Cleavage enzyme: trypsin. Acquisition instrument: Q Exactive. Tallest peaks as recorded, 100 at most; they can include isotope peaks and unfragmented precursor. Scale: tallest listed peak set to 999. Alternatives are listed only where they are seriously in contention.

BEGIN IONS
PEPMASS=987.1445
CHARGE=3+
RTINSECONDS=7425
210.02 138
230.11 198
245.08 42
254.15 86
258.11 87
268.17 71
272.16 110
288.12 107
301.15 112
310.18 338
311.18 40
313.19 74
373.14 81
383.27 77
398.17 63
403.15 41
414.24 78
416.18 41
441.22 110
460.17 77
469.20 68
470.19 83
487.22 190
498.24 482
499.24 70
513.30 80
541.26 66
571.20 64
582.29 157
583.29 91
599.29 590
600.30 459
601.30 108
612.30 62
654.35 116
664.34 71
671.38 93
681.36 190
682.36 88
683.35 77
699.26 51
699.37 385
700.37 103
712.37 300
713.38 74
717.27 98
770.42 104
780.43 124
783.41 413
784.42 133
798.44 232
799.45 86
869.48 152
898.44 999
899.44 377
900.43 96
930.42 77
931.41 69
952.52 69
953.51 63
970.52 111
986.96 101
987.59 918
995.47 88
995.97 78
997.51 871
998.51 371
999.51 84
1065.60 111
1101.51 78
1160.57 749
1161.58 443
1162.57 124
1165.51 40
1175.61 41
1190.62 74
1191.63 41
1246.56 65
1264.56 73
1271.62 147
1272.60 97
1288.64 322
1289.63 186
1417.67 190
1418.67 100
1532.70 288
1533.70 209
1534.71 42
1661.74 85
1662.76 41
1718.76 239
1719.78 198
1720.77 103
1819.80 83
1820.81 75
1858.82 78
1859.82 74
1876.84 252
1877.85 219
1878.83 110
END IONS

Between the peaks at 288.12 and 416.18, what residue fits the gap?
The observed gap, 128.06, agrees with the residue mass of glutamine (Q), 128.06.

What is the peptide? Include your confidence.
GETQALVVATLGTGEDEQYVDALTGMYK, 0.99

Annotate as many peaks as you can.
310.18 is y2, 441.22 is y3, 498.24 is y4, 599.29 is y5, 712.37 is y6, 783.41 is y7, 898.44 is y8, 997.51 is y9, 1160.57 is y10, 1288.64 is y11, 1417.67 is y12, 1532.70 is y13, 1661.74 is y14, 1718.76 is y15, 1819.80 is y16, 1876.84 is y17, 995.47 is y18^2, 288.12 is b3, 416.18 is b4, 487.22 is b5, 699.37 is b7, 798.44 is b8, 869.48 is b9, 970.52 is b10, 1858.82 is y17-H2O, 930.42 is y17-NH3^2, 398.17 is b4-H2O, 469.20 is b5-H2O, 470.19 is b5-NH3, 582.29 is b6-H2O, 681.36 is b7-H2O, 780.43 is b8-H2O, 952.52 is b10-H2O, 1065.60 is b11-H2O, 671.38 is a7, 230.11 is internal-TQ, 245.08 is internal-ED, 254.15 is internal-VAT-H2O, 258.11 is internal-EQ, 272.16 is internal-VAT, 301.15 is internal-TQA, 313.19 is internal-QAL, 373.14 is internal-DEQ, 383.27 is internal-ALVV, 414.24 is internal-TQAL, 311.18 is y2+i, 499.24 is y4+i, 583.29 is b6-H2O+i, 700.37 is b7+i, 713.38 is y6+i, 784.42 is y7+i, 799.45 is b8+i, 899.44 is y8+i, 900.43 is y8+2i, 953.51 is b10-H2O+i, 995.97 is y18^2+i, 998.51 is y9+i, 999.51 is y9+2i, 1161.58 is y10+i, 1162.57 is y10+2i, 1289.63 is y11+i, 1418.67 is y12+i, 1533.70 is y13+i, 1534.71 is y13+2i, 1719.78 is y15+i, 1820.81 is y16+i, 1859.82 is y17-H2O+i, 1877.85 is y17+i

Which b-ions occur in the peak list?
b3, b4, b5, b7, b8, b9 and b10.

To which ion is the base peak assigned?
The ion observed at m/z 898.44 is y8. It represents the last 8 residues (DALTGMYK), charge 1+.

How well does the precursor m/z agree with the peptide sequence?
The computed m/z is 987.1462; the error is therefore -1.7 ppm.

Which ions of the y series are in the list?
y2, y3, y4, y5, y6, y7, y8, y9, y10, y11, y12, y13, y14, y15, y16, y17 and y18.